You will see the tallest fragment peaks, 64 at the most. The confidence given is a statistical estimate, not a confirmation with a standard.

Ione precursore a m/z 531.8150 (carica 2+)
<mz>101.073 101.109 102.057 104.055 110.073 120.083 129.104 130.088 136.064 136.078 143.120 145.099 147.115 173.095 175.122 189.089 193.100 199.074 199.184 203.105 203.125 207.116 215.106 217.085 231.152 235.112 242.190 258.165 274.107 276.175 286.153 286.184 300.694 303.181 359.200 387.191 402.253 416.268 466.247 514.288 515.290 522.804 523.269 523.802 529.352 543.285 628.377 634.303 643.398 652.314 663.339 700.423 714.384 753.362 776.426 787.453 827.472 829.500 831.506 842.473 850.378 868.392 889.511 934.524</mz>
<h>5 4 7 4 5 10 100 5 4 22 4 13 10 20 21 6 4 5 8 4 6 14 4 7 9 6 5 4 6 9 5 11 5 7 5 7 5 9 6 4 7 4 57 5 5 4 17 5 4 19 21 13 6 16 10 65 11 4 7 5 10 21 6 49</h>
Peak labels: 101.109 = a1, 120.083 = immonium F, 175.122 = y1, 258.165 = b2-H2O, 276.175 = b2, 416.268 = y4, 522.804 = parent-H2O++, 529.352 = y5, 643.398 = y6, 700.423 = y7, 787.453 = y8, 934.524 = y9
Possible peptides:
#1 KFSGNIALGR 99%
Modifications: none; Chemical formula: C47H79N15O13; Precursor mass error: +16.2 ppm; Bond coverage: 7 of 9; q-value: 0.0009; Precursor neutral mass: 1061.615 Da
Probably co-isolated: LKSEGLVDTEGYQR [z=3] - 242.190 = b2, 303.181 = y2, 466.247 = y3, 515.290 = b5, 523.269 = y4, 628.377 = b6, 652.314 = y5, 753.362 = y6, 842.473 = b8, 868.392 = y7

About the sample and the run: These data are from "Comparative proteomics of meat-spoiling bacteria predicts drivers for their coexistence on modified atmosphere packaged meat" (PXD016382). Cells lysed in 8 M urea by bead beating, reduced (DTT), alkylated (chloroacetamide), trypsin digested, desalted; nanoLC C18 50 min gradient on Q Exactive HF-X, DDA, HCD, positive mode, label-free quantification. Sample conditions: material: bacterial cells; medium: meat simulation medium; time: exponential growth phase. The protease here was trypsin. Instrument: Q Exactive HF-X, HCD.